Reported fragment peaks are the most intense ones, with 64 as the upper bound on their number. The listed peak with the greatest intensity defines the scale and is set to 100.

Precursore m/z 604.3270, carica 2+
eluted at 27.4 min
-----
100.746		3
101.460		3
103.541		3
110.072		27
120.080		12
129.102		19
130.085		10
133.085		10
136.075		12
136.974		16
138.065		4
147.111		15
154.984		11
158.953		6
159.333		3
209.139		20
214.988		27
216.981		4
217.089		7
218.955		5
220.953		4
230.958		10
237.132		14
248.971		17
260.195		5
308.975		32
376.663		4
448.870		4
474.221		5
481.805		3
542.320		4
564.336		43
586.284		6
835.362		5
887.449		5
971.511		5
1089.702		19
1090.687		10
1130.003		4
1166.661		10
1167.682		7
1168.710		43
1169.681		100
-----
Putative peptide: HVNSYFSIIK (0.90)
Modified residues: none
Molecular formula: C57H86N14O15
Monoisotopic mass: 1206.6397 Da
Precursor mass error: -0.2 ppm
Share of listed intensity explained: 25%
Bonds covered: 4 of 9
Organism: Anncaliia algerae
Neutral mass: 1206.639 Da
Fragment ions:
- 147.111: y1+
- 260.195: y2+
- 971.511: y8+
- 237.132: b2+
- 835.362: b7+
- 129.102: y1-H2O+
- 130.085: y1-NH3+
- 209.139: a2+
- 110.072: immonium H
- 120.080: immonium F
- 136.075: immonium Y

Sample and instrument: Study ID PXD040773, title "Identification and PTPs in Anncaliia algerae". The biological source of the sample is Anncaliia algerae. Experimental condition: material: purified polar tubes from germinated spores; extract: 2.5% SDS extract. Cleaved with trypsin. Measured on Q Exactive HF (HCD).